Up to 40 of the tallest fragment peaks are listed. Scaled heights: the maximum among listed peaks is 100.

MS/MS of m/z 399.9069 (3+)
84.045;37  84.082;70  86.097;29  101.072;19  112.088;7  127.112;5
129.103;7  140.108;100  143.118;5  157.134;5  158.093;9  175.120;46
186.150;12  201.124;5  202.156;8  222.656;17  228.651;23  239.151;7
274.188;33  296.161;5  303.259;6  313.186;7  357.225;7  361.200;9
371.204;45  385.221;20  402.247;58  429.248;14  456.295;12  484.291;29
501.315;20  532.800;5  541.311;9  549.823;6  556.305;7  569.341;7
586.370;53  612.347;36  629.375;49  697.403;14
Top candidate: VRDIQK[Propionyl]QVR
Reliability: probable, 90%
Could also be: none in contention
Molecular formula: C51H92N18O15; Monoisotopic mass: 1196.6990 Da; Precursor error: -0.1 ppm; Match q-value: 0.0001; Taxon: Homo sapiens; Order taken from the database: R2-D3
Fragment assignments: 402.247 = y3, 586.370 = y4, 175.120 = y1, 371.204 = b3, 84.045 = imm Q-NH3, 612.347 = b5, 274.188 = y2, 484.291 = b4, 86.097 = imm L/I, 385.221 = y3-NH3, 101.072 = imm Q, 697.403 = y5-NH3, 456.295 = a4, 541.311 = y8-NH3^2, 158.093 = y1-NH3, 239.151 = b2-NH3, 569.341 = y4-NH3, 313.186 = int. QK[Propionyl], 112.088 = imm R-NH3, 549.823 = y8^2

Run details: Sample from Homo sapiens. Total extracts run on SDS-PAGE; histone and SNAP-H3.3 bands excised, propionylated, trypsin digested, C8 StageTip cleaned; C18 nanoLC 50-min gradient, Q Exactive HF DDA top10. The protein sample was treated with trypsin for digestion. The peptide ions were fragmented by HCD; the mass spectrometer was Q Exactive HF.